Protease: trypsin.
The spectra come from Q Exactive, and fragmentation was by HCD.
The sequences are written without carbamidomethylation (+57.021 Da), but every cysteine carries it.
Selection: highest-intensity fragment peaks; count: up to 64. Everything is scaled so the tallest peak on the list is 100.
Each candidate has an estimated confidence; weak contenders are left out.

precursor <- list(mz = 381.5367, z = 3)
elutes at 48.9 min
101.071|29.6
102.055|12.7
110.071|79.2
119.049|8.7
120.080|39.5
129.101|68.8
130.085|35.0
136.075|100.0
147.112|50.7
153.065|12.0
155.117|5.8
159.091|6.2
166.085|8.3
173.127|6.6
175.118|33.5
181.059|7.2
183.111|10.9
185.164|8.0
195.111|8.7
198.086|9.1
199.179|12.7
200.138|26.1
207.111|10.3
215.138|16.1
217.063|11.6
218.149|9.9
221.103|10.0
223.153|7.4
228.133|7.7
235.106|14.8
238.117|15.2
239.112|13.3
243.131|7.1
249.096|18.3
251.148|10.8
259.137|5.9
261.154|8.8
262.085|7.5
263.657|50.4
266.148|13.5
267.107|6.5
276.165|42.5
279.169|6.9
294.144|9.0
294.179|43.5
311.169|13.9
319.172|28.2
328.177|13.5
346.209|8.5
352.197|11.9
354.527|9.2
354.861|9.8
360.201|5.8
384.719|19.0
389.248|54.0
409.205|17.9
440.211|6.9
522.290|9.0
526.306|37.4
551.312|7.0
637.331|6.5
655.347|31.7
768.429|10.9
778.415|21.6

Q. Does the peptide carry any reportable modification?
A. Affirmative: oxidation on M1.

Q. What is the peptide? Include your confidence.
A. M[Oxidation]NIIEHLTR, very strong

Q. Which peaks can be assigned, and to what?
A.
m/z 102.055: imm(E)
m/z 110.071: imm(H)
m/z 175.118: y1
m/z 198.086: b2-CH4SO
m/z 259.137: y2-NH3
m/z 262.085: b2
m/z 263.657: y4++
m/z 276.165: y2
m/z 311.169: b3-CH4SO
m/z 319.172: y5-H2O++
m/z 328.177: y5++
m/z 352.197: int. HLT
m/z 360.201: prec-CH4SO+++
m/z 384.719: y6++
m/z 389.248: y3
m/z 526.306: y4
m/z 637.331: y5-H2O
m/z 655.347: y5
m/z 768.429: y6

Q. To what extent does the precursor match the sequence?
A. -2.7 ppm, based on a calculated m/z of 381.5377.

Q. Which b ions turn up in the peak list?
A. b2.

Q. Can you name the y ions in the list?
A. y1, y2, y3, y4, y5 and y6.